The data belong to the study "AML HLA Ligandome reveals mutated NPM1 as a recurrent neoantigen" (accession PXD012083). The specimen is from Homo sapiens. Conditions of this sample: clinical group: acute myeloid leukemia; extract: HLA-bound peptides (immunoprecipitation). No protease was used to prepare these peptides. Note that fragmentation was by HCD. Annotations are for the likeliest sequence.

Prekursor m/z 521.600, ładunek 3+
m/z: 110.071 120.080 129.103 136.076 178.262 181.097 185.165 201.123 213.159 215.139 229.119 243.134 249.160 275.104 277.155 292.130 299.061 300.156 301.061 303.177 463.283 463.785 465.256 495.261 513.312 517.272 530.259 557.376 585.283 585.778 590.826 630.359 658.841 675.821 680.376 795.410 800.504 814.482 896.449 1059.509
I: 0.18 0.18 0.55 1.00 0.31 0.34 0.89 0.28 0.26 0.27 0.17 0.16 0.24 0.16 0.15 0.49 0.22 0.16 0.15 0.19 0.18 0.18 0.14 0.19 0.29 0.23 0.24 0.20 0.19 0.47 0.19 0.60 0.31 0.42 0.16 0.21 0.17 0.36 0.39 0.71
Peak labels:
ion	m/z
y4	495.261
y6 +GK	680.376
y7 +D	795.410
y8 +T	896.449
y9 +Y	1059.509
y9²⁺	530.259
y11²⁺ +YQ	675.821
b2 +VL	213.159
y1-H2O	129.103
y5-H2O²⁺	303.177
y10-H2O²⁺	585.283
y10-NH3²⁺	585.778
a2	185.165
LY-CO internal	249.160
LY internal	277.155
YQ internal	292.130
imm(F)	120.080
imm(Y)	136.076
Rank 1: VLYQYTDGKFNSK, 0.99
Elemental formula: C72H107N17O22
Theoretical neutral mass: 1561.7777 Da
Protein: Ras-related protein Rab-27A (RAB27A, P51159)
Residues: 25-37
Protein's organism: Homo sapiens
Observed mass: 1561.778 Da
Order not shown by the fragments: V1-L2, Y3-Q4, G8-K9, F10-K13